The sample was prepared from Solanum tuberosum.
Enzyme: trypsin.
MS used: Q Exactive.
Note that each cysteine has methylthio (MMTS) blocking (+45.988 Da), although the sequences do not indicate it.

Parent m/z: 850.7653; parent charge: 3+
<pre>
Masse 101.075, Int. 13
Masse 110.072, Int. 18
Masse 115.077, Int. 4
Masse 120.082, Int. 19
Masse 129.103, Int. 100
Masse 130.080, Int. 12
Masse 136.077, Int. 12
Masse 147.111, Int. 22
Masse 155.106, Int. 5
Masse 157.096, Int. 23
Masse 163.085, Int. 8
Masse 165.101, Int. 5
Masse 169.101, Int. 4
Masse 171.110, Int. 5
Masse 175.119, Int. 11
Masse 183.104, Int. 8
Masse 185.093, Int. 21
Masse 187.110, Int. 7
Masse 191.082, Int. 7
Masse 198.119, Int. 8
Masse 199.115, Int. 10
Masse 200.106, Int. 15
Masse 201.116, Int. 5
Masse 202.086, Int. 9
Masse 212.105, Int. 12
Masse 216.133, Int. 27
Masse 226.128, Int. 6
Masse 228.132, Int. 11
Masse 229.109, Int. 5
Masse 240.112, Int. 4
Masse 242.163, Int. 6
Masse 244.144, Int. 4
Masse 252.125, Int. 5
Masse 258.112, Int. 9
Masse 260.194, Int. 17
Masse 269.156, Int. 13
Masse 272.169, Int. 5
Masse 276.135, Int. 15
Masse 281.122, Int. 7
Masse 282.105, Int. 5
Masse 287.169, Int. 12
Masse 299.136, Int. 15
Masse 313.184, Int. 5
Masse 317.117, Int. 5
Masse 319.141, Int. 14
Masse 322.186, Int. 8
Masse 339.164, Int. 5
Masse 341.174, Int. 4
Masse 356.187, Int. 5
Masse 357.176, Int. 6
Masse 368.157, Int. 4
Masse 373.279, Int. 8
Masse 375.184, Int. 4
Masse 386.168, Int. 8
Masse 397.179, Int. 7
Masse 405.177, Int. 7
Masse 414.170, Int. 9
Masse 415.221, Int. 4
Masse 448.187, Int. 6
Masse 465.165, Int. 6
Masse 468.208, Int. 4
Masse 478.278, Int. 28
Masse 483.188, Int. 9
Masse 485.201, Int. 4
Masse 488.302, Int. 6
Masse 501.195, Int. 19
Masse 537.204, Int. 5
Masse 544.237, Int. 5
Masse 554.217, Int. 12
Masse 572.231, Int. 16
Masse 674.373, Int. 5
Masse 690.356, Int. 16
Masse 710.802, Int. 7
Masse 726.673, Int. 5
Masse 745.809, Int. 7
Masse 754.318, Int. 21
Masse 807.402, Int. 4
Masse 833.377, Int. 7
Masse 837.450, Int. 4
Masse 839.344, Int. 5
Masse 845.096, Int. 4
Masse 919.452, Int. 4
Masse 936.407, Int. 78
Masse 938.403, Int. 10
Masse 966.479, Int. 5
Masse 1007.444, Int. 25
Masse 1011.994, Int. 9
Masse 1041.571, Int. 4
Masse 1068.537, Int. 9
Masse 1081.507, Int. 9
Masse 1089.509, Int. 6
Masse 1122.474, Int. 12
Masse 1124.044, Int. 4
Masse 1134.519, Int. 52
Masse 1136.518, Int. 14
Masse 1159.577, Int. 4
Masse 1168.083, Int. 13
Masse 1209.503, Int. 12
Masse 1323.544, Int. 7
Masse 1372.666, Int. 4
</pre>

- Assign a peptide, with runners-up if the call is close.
  1. SKAQLNATLNHYKDEYGEDILK | 0.99

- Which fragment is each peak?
  imm H = 110.072, y1-H2O = 129.103, imm Y = 136.077, y1 = 147.111, b4-H2O++ = 199.115, b2 = 216.133, y2 = 260.194, b3 = 287.169, y3 = 373.279, internal-DEYG = 465.165, y6 = 674.373, prec-NH3+++ = 845.096, y15++ = 919.452, y8 = 966.479, y17++ = 1011.994, b10 = 1041.571, y18++ = 1068.537, y9 = 1081.507, b19++ = 1089.509, y19-NH3++ = 1124.044, y20-NH3++ = 1159.577, y20++ = 1168.083, y11 = 1372.666

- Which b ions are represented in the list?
  b2, b3, b10 and b19.

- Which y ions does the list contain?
  y1, y2, y3, y6, y8, y9, y11, y15, y17, y18 and y20.

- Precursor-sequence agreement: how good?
  Theoretical m/z = 850.7660, thus error = -0.8 ppm.